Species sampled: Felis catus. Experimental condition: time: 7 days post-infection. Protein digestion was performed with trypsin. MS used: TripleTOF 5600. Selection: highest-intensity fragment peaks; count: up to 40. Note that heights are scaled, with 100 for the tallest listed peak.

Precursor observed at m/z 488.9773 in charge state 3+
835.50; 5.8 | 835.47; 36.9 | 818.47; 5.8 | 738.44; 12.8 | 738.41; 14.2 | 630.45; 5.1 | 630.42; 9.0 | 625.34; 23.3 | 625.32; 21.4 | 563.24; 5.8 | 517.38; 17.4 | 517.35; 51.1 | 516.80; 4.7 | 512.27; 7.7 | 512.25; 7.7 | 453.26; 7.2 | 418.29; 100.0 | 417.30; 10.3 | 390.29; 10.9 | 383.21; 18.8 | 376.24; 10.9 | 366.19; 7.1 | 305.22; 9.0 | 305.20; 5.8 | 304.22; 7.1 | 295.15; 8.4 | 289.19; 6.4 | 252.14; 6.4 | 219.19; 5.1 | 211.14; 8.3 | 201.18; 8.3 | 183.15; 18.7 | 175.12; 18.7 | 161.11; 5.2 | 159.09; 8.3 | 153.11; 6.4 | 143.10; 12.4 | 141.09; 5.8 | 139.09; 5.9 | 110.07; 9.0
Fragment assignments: 110.07 imm H, 175.12 y1+, 183.15 int. IP-CO, 211.14 int. IP, 295.15 y2-NH3+, 366.19 y3-NH3+, 383.21 y3+, 418.29 b1+, 453.26 int. PILE, 512.25 y4+, 625.34 y5+, 630.45 b3+, 738.44 y6+, 818.47 y7-NH3+, 835.47 y7+
Sequence: [+304.2054]-LVIPILEAHR, probability 0.99
Formula: C61[13C]7H117N18[15N]O16
Theoretical neutral mass: 1463.9131 Da
Precursor mass error: -2.1 ppm
Matched intensity: 52%
Neutral mass: 1463.910 Da
Stretches of unproven order: V2-I3, A8-H9